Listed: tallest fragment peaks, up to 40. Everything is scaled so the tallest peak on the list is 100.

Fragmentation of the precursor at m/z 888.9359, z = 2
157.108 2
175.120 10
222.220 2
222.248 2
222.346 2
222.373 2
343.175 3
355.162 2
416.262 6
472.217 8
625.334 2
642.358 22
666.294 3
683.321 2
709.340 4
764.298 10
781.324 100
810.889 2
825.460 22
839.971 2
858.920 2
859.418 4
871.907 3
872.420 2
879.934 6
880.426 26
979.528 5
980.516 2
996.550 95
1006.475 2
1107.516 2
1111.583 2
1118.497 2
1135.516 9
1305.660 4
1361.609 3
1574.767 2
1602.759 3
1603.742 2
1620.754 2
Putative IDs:
1. RGEEGHDPKEPEQLR: high, 99%
Calculated mass: 1775.8551 Da | Backbone bonds with an ion: 9 of 14 | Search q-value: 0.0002 | Protein match: Heterogeneous nuclear ribonucleoprotein A3 (HNRNPA3, P51991) | Taxon: Homo sapiens | Residues whose order the peaks leave open: G2-E3, G5-H6, P8-K9, P11-E12, Q13-L14
Matched peaks: y1 at 175.120, y3 at 416.262, y5 at 642.358, y8 at 996.550, y9 at 1111.583, y11 at 1305.660, y14 at 1620.754, y14++ at 810.889, b3 at 343.175, b4 at 472.217, b6 at 666.294, b7 at 781.324, b9 at 1006.475, b10 at 1135.516, b12 at 1361.609, b14 at 1602.759, y1-H2O at 157.108, y5-NH3 at 625.334, y8-NH3 at 979.528, y12-NH3++ at 709.340, y14-NH3 at 1603.742, b7-NH3 at 764.298, b10-NH3 at 1118.497, a10 at 1107.516, a14 at 1574.767, parent-H2O++ at 879.934, parent-NH3++ at 880.426, int(PEQ) at 355.162

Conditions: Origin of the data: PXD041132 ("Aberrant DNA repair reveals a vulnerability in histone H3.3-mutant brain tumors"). The sample comes from Homo sapiens. Recorded for this sample: strain: U2OS; material: cells (histone gel bands from total extract). Digestion enzyme: trypsin. Fragment spectra were generated by HCD and measured on Q Exactive HF.